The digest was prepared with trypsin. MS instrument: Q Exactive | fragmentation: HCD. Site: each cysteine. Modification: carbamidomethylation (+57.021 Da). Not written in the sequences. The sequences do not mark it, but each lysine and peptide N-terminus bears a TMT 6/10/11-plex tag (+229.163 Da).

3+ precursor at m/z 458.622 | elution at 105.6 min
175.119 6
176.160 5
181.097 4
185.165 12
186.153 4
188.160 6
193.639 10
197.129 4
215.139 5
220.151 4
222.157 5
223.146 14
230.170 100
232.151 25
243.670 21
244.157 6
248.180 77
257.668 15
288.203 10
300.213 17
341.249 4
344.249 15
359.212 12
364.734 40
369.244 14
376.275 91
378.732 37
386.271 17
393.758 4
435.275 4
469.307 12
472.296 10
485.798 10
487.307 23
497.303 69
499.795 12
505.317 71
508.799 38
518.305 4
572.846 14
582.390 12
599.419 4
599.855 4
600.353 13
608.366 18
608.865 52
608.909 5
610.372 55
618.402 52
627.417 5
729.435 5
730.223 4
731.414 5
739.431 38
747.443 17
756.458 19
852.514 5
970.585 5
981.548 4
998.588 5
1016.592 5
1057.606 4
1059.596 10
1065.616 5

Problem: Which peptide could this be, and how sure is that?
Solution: RQLELEK
Confidence in the match: very high

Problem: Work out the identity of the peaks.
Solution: 193.64 = b1^2+, 230.17 = intact tag, 244.16 = y2-H2O^2+, 257.67 = b2^2+, 376.28 = y1, 378.73 = b4^2+, 386.27 = b1, 435.28 = b5^2+, 487.31 = y2-H2O, 497.30 = b2-NH3, 499.80 = b6^2+, 505.32 = y2, 599.42 = a3, 618.40 = y3, 627.42 = b3, 729.44 = y4-H2O, 739.43 = b4-NH3, 747.44 = y4, 756.46 = b4, 852.51 = b5-NH3, 970.59 = y6-H2O, 981.55 = b6-NH3, 998.59 = b6

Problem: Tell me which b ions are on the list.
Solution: b1, b2, b3, b4, b5 and b6.

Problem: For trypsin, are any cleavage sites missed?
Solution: Number missed: 1, directly after R1.